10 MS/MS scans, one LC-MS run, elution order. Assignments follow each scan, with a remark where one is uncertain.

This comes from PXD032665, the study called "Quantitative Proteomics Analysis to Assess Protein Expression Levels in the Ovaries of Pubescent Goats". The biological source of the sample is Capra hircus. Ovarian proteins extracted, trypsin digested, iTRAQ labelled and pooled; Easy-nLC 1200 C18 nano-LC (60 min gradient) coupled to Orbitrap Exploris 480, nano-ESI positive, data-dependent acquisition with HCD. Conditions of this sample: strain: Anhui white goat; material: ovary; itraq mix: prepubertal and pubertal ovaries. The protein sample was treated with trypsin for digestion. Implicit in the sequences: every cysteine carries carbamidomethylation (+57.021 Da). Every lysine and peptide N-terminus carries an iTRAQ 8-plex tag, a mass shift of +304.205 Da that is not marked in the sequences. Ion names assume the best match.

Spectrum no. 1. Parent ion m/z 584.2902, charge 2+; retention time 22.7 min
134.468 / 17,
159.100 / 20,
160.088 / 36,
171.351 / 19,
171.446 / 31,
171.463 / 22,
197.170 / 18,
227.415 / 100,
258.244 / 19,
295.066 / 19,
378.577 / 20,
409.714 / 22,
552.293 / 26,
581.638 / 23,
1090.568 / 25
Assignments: none
Best match: no reliable match

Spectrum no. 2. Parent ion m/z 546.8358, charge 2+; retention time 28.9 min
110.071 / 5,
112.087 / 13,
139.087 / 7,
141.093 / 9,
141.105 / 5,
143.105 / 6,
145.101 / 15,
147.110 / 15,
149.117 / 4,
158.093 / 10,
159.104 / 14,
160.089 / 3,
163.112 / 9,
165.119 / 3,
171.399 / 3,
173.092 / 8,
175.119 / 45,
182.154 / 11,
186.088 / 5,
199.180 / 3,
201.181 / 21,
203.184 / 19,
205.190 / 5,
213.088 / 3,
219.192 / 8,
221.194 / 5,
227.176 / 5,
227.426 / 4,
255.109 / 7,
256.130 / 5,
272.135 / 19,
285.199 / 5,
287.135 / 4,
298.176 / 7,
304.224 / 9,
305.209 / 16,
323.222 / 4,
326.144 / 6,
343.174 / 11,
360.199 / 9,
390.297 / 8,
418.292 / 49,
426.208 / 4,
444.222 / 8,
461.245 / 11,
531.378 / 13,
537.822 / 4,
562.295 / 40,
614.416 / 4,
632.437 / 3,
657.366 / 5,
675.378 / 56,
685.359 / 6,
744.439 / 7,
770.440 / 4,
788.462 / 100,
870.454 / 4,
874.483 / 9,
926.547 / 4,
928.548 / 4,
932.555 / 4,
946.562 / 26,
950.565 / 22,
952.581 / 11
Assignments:
imm(R-17)	112.09
y1-17	158.09
y1	175.12
y2-17	272.14
int. TAN	287.14
y3-17	343.17
y3	360.20
a1	390.30
b1	418.29
y4-17	444.22
y4	461.25
b2	531.38
y5	562.30
b3-18	614.42
b3	632.44
y6-18	657.37
y6	675.38
Best match: IITTANR
Confidence: 0.75
Lower-ranked matches: something else (0.25)

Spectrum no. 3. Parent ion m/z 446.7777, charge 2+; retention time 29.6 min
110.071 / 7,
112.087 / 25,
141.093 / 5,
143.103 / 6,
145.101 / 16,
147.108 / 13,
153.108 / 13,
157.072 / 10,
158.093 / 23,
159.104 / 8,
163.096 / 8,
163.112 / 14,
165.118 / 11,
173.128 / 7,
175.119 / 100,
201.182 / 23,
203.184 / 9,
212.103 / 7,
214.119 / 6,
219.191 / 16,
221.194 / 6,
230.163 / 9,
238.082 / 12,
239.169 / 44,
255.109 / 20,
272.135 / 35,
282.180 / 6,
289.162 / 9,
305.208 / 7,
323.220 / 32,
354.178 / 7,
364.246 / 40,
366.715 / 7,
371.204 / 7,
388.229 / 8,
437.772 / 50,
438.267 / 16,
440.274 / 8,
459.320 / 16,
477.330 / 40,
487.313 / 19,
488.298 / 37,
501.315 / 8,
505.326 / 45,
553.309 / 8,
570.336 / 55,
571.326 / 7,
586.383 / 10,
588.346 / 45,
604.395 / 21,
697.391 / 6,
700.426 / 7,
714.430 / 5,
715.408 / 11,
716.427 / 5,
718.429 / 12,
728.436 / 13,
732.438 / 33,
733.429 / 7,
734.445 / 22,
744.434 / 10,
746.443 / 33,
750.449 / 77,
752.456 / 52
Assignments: none
Best match: no peptide assigned

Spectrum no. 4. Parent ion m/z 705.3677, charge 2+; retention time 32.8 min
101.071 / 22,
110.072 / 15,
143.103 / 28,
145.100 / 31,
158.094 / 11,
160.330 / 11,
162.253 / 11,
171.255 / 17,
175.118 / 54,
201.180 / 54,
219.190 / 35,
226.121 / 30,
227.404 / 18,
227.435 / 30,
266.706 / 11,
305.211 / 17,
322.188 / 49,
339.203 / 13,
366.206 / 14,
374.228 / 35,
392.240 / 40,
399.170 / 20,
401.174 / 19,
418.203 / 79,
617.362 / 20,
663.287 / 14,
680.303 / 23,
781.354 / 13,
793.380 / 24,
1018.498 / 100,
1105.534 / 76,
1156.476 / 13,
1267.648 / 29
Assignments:
imm(Q)	101.07
y1-17	158.09
y1	175.12
intact tag	305.21
int. PQI	339.20
b1	392.24
y3-17	401.17
y3	418.20
b3	617.36
y5	680.30
y6	793.38
y8	1018.50
Best match: SPQIFDNER
Confidence: 0.80
Lower-ranked matches: something else (0.20)

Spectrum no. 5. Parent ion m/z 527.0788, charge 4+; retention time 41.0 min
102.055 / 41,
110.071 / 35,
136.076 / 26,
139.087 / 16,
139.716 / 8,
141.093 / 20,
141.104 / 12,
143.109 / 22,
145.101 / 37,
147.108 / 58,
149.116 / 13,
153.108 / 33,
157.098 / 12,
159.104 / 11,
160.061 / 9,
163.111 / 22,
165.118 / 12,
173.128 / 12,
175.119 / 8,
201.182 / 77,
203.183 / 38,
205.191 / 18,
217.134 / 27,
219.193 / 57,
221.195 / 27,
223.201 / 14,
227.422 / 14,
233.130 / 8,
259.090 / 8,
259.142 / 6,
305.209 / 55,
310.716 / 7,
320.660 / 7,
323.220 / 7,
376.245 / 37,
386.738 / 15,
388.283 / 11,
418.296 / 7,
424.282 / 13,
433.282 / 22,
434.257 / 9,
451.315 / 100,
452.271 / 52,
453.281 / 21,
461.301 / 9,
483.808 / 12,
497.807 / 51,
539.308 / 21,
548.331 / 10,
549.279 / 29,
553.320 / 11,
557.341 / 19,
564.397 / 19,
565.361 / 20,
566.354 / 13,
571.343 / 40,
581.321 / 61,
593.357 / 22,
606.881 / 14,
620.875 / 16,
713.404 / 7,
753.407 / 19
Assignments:
imm(E)	102.06
intact tag	305.21
b2-18^2+	424.28
b2^2+	433.28
y1	451.32
b3^2+	497.81
y2	564.40
b4^2+	571.34
b5^2+	620.88
Best match: QKEFVITSLK
Confidence: 0.65
Lower-ranked matches: something else (0.35)

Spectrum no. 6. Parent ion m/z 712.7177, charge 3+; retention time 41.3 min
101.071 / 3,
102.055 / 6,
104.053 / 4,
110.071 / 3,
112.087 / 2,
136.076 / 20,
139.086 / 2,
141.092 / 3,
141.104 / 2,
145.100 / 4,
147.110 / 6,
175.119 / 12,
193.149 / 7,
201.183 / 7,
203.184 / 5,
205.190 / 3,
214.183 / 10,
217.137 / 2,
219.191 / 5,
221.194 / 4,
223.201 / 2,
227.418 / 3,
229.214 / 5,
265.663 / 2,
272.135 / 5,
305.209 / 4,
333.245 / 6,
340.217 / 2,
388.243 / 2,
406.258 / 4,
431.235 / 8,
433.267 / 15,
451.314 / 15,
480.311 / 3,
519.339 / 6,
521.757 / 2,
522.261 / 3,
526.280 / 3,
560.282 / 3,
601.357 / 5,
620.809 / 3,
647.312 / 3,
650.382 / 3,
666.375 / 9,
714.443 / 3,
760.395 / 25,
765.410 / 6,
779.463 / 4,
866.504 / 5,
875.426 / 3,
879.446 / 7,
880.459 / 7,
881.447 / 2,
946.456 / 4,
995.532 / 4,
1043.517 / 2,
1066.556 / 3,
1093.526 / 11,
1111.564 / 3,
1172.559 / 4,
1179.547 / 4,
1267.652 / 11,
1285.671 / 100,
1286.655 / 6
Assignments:
imm(E)	102.06
imm(M)	104.05
imm(Y)	136.08
intact tag	305.21
b1	406.26
y1	451.31
b2	519.34
b3	650.38
b4	765.41
y6	866.50
b5	879.45
Best match: TLMDNYEVSGGTIK
Confidence: 0.80
Lower-ranked matches: something else (0.20)

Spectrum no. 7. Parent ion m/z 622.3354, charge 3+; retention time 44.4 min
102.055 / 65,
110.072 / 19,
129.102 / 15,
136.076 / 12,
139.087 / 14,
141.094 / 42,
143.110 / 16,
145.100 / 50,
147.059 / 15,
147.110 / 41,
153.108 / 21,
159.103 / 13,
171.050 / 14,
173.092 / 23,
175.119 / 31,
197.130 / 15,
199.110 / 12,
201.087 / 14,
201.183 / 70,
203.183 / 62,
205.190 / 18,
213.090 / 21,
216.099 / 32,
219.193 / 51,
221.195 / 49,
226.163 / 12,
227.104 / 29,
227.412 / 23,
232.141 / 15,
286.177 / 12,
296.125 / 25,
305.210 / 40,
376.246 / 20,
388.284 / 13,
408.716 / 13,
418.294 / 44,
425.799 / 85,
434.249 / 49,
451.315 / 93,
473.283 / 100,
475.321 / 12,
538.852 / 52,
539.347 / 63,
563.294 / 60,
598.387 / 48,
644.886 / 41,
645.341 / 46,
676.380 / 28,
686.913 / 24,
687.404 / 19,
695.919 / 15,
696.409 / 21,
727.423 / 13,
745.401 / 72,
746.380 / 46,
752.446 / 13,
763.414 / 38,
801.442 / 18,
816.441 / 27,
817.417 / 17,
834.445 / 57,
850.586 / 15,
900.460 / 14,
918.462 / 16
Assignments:
imm(E)	102.06
y1	175.12
y2	232.14
int. ALT	286.18
y5	473.28
b2	563.29
b3	676.38
b4-18	745.40
y8	746.38
b4	763.41
b5-18	816.44
y9	817.42
b5	834.45
y10-18	900.46
y10	918.46
Best match: EELSALTATGDGALGR
Confidence: 0.99
Mods: only the fixed ones
Stretches of unproven order: E1-E2, T9-D11, G12-L14

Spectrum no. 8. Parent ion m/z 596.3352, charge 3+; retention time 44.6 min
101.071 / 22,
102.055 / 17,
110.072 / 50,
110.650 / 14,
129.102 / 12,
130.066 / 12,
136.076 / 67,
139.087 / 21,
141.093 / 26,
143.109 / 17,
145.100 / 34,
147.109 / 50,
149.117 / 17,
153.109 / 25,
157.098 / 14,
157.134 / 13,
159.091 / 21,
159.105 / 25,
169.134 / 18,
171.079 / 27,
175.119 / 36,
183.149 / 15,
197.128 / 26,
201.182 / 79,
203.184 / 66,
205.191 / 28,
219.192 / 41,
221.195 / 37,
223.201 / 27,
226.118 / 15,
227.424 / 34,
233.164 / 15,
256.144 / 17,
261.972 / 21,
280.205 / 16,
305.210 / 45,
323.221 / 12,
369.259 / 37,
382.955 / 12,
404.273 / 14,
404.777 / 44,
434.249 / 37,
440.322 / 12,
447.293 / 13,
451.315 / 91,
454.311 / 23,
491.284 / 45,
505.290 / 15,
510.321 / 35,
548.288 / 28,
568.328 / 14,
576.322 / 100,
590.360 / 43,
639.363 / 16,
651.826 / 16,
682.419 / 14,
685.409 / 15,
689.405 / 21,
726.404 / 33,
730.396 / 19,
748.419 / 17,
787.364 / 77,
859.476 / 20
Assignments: none
Best match: unidentified

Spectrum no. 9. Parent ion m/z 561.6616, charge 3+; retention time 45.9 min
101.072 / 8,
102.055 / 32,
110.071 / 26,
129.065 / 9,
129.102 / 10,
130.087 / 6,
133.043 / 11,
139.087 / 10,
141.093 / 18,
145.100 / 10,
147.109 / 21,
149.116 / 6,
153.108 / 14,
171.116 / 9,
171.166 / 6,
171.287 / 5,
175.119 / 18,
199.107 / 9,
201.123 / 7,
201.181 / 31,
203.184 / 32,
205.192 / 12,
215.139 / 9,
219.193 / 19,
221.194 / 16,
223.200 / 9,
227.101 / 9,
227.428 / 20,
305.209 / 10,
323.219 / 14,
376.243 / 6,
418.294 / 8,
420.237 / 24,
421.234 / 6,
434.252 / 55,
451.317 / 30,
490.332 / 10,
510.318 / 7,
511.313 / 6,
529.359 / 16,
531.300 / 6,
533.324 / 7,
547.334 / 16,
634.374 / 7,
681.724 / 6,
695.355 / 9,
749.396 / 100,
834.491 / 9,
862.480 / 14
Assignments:
imm(Q)	101.07
imm(E)	102.06
b1	434.25
y1	451.32
b2	547.33
b3	634.37
b4	749.40
b5	862.48
Best match: ELSDILEQK
Confidence: 0.80
Lower-ranked matches: something else (0.20)

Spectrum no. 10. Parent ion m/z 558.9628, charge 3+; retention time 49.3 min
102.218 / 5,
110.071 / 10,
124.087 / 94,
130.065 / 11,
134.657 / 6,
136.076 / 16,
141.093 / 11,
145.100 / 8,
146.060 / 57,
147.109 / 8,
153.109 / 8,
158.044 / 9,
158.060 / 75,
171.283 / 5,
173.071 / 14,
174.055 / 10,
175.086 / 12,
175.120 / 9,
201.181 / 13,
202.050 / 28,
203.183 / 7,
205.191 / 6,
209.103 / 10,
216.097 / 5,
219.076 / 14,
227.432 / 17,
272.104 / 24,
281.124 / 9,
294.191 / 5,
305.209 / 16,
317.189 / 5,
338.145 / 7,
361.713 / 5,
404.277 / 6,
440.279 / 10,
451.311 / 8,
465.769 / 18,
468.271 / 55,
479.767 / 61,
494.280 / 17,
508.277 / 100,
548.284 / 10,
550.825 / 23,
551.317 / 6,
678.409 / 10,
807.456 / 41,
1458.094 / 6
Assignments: none
Best match: no confident match